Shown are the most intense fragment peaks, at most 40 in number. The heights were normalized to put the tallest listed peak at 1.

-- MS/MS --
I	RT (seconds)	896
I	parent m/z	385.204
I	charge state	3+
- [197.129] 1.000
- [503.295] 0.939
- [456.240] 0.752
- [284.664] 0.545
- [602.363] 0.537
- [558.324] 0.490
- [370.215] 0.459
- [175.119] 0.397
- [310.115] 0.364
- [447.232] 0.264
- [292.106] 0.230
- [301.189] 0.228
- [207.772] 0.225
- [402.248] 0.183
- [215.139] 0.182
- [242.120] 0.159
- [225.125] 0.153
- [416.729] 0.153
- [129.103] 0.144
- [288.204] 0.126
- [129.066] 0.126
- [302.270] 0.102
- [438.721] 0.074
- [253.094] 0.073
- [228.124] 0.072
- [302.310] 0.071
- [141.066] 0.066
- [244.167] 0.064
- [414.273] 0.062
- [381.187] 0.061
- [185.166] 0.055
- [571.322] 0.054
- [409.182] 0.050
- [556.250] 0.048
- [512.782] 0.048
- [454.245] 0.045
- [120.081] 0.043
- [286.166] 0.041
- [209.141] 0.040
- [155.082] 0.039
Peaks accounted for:
ion	m/z
y4	503.295
y8++	456.240
y5	602.363
y6++	370.215
y1	175.119
internal GDH	310.115
y8-H2O++	447.232
y3	402.248
a2	215.139
b2-H2O	225.125
y2	288.204
internal DH	253.094
internal GDHV	409.182
y9++	512.782
Likeliest peptide: ELGDHVTNLR 99%
Elemental formula: C48H80N16O17
Backbone bonds with an ion: 8 of 9
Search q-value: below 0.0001
Source protein: Ferritin heavy chain (FTH1, P02794)
Location: 148-157
Protein's organism: Homo sapiens
Order taken from the database: G3-D4

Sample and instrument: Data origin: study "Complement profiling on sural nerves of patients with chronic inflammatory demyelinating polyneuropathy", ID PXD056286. The biological source of the sample is Homo sapiens. Conditions of this sample: material: sural nerve. The proteins had been digested by trypsin. The instrument was Q Exactive HF, and the fragmentation method was HCD.